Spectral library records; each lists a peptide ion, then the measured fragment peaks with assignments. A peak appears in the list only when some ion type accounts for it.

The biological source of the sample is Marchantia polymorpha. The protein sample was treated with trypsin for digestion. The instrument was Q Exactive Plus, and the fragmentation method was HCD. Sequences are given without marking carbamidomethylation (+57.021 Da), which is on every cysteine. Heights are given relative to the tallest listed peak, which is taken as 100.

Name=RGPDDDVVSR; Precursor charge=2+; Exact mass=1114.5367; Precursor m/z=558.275
mass/charge  int %  Ion
158.092  14  y(1)-NH3
175.119  92  y(1)
245.123  22  y(2)-NH3
426.208  43  b(4)
460.286  53  y(4)
541.235  30  b(5)
549.764  100  precursor-NH3^2
575.311  33  y(5)
656.262  53  b(6)
690.334  19  y(6)
755.334  21  b(7)
854.399  22  b(8)
959.438  21  y(9)
Confidence: almost certain

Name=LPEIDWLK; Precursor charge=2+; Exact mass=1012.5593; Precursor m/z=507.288
mass/charge  int %  Ion
102.055  2  immonium E
129.102  9  y(1)-H2O
130.086  7  y(1)-NH3
147.112  15  y(1)
159.091  4  immonium W
183.148  8  a(2)
199.107  12  PE-CO internal
211.142  5  b(2)
227.101  14  PE internal
260.196  5  y(2)
302.111  2  DW internal
340.185  7  b(3)
358.159  2  EID internal
441.739  3  y(7)-H2O^2
446.273  8  y(3)
450.743  100  y(7)^2
455.211  5  PEID internal
544.237  2  EIDW internal
561.303  8  y(4)
568.295  1  b(5)
641.289  6  PEIDW internal
674.383  20  y(5)
726.380  3  a(6)
754.371  4  b(6)
785.418  3  y(6)-H2O
803.426  27  y(6)
900.478  24  y(7)
Confidence: almost certain